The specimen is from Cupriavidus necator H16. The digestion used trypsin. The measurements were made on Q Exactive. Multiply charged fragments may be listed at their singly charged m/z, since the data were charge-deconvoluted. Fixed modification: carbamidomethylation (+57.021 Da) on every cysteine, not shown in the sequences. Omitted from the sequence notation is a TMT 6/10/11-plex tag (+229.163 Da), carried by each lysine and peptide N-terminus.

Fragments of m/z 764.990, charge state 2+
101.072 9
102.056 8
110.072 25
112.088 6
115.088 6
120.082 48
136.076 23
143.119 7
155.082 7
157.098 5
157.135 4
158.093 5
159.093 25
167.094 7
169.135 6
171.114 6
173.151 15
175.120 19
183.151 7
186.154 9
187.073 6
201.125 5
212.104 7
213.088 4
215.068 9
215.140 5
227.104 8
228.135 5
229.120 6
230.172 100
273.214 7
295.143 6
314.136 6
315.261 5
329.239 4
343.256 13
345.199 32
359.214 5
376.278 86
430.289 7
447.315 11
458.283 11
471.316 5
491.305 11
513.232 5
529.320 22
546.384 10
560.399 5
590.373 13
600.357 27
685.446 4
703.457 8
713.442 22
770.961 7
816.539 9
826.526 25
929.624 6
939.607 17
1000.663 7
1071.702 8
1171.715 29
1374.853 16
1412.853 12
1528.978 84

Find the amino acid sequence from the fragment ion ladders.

In neutral form, the 2+ precursor at m/z 764.990 has a mass of 1527.965 Da.

With water plus a proton (19.018) as the starting point, the y ladder from the C-terminus reads:
y1 376.278: +357.260 = K(+229.16)
y2 491.305: +115.027 = D
y3 590.373: +99.068 = V
y4 703.457: +113.084 = L/I
y5 816.539: +113.082 = L/I
y6 929.624: +113.085 = L/I
y7 1000.663: +71.039 = A
y8 1071.702: +71.039 = A
Interval from the last y ion to the full peptide (MH+): 457.27 = a gap that may be D + L/I, or E + V, or M + P, after taking off the terminal +229.16 (this step gives no order)

b fragments, read from the N-terminus, starting with one proton (1.007):
b1 345.199: +344.192 = D with the terminal +229.16
b2 458.283: +113.084 = L/I
b3 529.320: +71.037 = A
b4 600.357: +71.037 = A
b5 713.442: +113.085 = L/I
b6 826.526: +113.084 = L/I
b7 939.607: +113.081 = L/I
Interval from the last b ion to the full peptide (MH+ less H2O): 571.36 = a stretch that the mass alone does not identify

It matches DIAALLLVDK, which is 1527.964 Da by calculation. Note that the steps do not separate L from I.

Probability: 99%
Peak assignments: y1 at 376.278 | y2 at 491.305 | y3 at 590.373 | y4 at 703.457 | y5 at 816.539 | y6 at 929.624 | y7 at 1000.663 | y8 at 1071.702 | b1 at 345.199 | b2 at 458.283 | b3 at 529.320 | b4 at 600.357 | b5 at 713.442 | b6 at 826.526 | b7 at 939.607 | y4-H2O at 685.446 | a2 at 430.289 | precursor at 1528.978 | cleaved tag at 230.172